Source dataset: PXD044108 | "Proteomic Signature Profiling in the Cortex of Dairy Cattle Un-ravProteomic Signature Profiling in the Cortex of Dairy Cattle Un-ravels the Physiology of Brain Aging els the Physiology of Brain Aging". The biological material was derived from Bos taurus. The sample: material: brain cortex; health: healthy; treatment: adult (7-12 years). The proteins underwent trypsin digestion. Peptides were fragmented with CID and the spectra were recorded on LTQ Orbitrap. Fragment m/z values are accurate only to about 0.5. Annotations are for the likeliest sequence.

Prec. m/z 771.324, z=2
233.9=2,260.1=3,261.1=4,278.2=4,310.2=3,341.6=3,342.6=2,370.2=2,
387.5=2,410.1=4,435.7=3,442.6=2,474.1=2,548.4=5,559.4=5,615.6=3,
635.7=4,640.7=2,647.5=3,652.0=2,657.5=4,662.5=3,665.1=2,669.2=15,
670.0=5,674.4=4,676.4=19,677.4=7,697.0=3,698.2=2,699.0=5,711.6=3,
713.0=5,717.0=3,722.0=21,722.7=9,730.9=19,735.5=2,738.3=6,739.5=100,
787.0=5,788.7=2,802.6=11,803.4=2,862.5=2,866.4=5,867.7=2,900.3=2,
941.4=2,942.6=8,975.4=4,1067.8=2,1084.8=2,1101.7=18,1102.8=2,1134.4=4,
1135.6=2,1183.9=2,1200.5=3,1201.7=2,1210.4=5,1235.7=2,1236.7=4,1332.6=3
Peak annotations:
m/z 676.4: y6+
m/z 1101.7: y9+ +C(cam)HQ
m/z 1200.5: y10+ +V
m/z 669.2: y11++ +H
m/z 738.3: b6+
m/z 866.4: b7+ +Q
m/z 1134.4: b10+ +PGN
m/z 1235.7: b11+ +T
m/z 677.4: y6+ 13C
m/z 1102.8: y9+ 13C
m/z 1201.7: y10+ 13C
Suggested sequence: GM(ox)HVC(cam)HQPGNTC(cam)K (high, 99%)
Modified residues: oxidation on M2, carbamidomethylation on C5 and carbamidomethylation on C12 | Chemical formula: C60H96N22O20S3 | Monoisotopic mass: 1540.6333 Da | Bond coverage: 7 of 12 | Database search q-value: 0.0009 | Source protein: Synaptophysin (SYP, P20488) | Location: 179-191 | Neutral mass: 1540.633 Da